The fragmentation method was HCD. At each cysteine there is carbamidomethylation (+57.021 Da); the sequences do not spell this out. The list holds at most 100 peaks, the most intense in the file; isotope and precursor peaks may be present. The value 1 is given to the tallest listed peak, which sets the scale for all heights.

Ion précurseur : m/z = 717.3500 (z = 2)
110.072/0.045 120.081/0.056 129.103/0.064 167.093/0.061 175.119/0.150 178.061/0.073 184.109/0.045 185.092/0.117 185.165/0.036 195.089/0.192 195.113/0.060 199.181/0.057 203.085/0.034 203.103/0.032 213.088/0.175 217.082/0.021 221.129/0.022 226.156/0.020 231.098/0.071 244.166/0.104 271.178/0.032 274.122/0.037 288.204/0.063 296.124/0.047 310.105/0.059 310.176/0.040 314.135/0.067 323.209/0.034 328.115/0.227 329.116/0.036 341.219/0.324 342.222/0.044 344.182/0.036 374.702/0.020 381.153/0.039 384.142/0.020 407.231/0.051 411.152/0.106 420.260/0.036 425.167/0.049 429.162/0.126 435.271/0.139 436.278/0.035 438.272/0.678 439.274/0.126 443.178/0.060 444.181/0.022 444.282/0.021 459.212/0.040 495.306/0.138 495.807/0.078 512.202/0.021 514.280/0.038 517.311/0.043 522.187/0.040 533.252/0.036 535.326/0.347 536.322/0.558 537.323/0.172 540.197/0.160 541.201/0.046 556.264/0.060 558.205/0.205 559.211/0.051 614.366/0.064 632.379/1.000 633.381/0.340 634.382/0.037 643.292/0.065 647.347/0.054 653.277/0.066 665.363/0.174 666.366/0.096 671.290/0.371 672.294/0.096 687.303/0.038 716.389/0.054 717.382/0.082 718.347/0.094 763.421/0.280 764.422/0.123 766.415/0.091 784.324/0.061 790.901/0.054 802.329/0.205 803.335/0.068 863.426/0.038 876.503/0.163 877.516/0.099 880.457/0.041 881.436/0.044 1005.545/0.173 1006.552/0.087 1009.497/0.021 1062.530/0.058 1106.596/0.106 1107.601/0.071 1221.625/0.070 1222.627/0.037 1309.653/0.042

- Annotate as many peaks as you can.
  129.103 (y1-H2O), 185.092 (a2), 195.113 (int(PP)), 203.103 (int(TE-CO)), 213.088 (b2), 217.082 (int(DT)), 226.156 (y2-H2O), 231.098 (int(TE)), 244.166 (y2), 296.124 (int(PDT-H2O)), 310.105 (b3-H2O), 314.135 (int(PDT)), 323.209 (y3-H2O), 328.115 (b3), 329.116 (b3 M+1), 341.219 (y3), 342.222 (y3 M+1), 344.182 (int(TEL)), 411.152 (b4-H2O), 420.260 (y4-H2O), 429.162 (b4), 438.272 (y4), 439.274 (y4 M+1), 443.178 (int(PDTE)), 444.181 (int(PDTE) M+1), 459.212 (int(DTEL)), 535.326 (y5), 540.197 (b5-H2O), 541.201 (b5-H2O M+1), 556.264 (int(PDTEL)), 558.205 (b5), 559.211 (b5 M+1), 632.379 (y6), 633.381 (y6 M+1), 634.382 (y6 M+2), 643.292 (a6), 653.277 (b6-H2O), 671.290 (b6), 672.294 (b6 M+1), 687.303 (int(PDTELM)), 763.421 (y7), 764.422 (y7 M+1), 784.324 (b7-H2O), 802.329 (b7), 803.335 (b7 M+1), 876.503 (y8), 1005.545 (y9), 1006.552 (y9 M+1), 1106.596 (y10), 1107.601 (y10 M+1), 1221.625 (y11), 1222.627 (y11 M+1)

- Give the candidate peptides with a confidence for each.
  DPDTELMPPPPPK
Estimated confidence: 0.90

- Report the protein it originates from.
  mRNA-capping enzyme (RNGTT, O60942), residues 579 to 591.

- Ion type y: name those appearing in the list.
  y2, y3, y4, y5, y6, y7, y8, y9, y10 and y11.

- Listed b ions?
  b2, b3, b4, b5, b6 and b7.